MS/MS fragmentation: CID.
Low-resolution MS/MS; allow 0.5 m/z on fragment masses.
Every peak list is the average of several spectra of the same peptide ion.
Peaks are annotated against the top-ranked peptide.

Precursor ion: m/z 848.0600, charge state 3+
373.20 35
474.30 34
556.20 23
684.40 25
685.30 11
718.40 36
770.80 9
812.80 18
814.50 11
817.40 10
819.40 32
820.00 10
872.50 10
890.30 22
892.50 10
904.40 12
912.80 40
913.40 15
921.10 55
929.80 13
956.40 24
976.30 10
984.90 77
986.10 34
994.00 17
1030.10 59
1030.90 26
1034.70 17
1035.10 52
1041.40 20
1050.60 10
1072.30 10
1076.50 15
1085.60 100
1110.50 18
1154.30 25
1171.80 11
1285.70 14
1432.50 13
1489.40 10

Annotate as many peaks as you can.
373.20,y3
474.30,y4
718.40,y6
819.40,y7
890.30,y8
1110.50,y10
929.80,y17^2+
994.00,y19^2+
1050.60,y20^2+
556.20,b5
684.40,b7
1041.40,b11
1285.70,b13
1432.50,b14
912.80,b18^2+
1035.10,b20^2+
1085.60,b21^2+
872.50,y8-H2O
892.50,y16-H2O^2+
921.10,y17-H2O^2+
1076.50,b21-H2O^2+
956.40,y18-H2O^2+ or a10
685.30,b7 M+1

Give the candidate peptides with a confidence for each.
1. ALEELGAGDQGIMFGYATDETPEK, secure

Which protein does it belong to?
S-adenosylmethionine synthase (sam1, O60198), residues 113 to 136.

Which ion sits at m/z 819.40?
The ion y7 accounts for m/z 819.40: the last 7 residues (TDETPEK), charge 1+.